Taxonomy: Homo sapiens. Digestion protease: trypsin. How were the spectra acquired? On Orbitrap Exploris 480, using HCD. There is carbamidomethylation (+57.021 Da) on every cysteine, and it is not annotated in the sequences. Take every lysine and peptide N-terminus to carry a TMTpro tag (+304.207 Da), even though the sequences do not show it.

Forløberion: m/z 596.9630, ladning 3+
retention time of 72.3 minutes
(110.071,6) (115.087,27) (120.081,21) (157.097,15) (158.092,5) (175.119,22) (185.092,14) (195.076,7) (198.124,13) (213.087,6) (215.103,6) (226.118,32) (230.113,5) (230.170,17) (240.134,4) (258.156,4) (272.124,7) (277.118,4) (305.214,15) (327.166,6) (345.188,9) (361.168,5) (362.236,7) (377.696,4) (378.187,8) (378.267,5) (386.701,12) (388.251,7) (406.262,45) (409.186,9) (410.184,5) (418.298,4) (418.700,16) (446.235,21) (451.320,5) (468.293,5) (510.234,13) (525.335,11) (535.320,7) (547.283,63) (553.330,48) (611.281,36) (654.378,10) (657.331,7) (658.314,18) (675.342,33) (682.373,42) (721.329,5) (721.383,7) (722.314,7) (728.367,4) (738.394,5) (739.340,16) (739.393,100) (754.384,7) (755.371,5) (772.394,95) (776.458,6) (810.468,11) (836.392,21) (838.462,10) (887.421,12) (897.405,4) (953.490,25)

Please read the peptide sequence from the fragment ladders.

With a charge of 3+, the precursor at m/z 596.9630 amounts to 1787.867 Da as a neutral molecule.

The y-ion series, read from the C-terminus, with a start of 19.018 (water plus a proton):
y1 175.119: +156.101 = R
y3 409.186: +234.067 = a gap that could be M(+15.99) + S
y4 510.234: +101.048 = T
y5 611.281: +101.047 = T
y6 739.340: +128.059 = Q
y7 836.392: +97.052 = P
End of the y ladder to MH+: 952.48 = an unassigned stretch

Reading the b ions from the N-terminus, with a proton (1.007) as the start:
b1 406.262: +405.255 = T with the terminal +304.21
b2 553.330: +147.068 = F
b3 682.373: +129.043 = E
b4 739.393: +57.020 = G
b5 838.462: +99.069 = V
b6 953.490: +115.028 = D

Combined: TFEGVDPQTT<gap 234.067>R. These steps give only the mass of each gap.

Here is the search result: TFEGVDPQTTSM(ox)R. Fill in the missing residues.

The gap of 234.067 is SM(ox), calculated 234.067.
The peptide's calculated mass is 1787.868 Da.

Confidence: very high, 99%
Peak assignments:
ion	m/z
b4	739.393
y7-CH4SO	772.394
y5-CH4SO	547.283
b2	553.330
b1	406.262
b3	682.373
y5	611.281
y6-CH4SO	675.342
internal PQ	226.118
b6	953.490
y1	175.119
imm. F	120.081
y4-CH4SO	446.235
y7	836.392
y7++	418.700
y6	739.340
internal GV	157.097
cleaved tag	305.214
internal DP-CO	185.092
internal PQ-CO	198.124
y4	510.234
y8-CH4SO	887.421
y7-CH4SO++	386.701
a2	525.335
a5	810.468
b5	838.462
a3	654.378
y3-CH4SO	345.188
y3	409.186
y6-NH3	722.314
internal GVD	272.124
b4-H2O	721.383
b2-H2O	535.320
internal DP	213.087
internal PQT	327.166
internal VD	215.103
y7-NH3++	410.184
y6-H2O++	361.168
y1-NH3	158.092
internal QT	230.113
a1	378.267
y6-H2O	721.329
y2-CH4SO	258.156
internal FE	277.118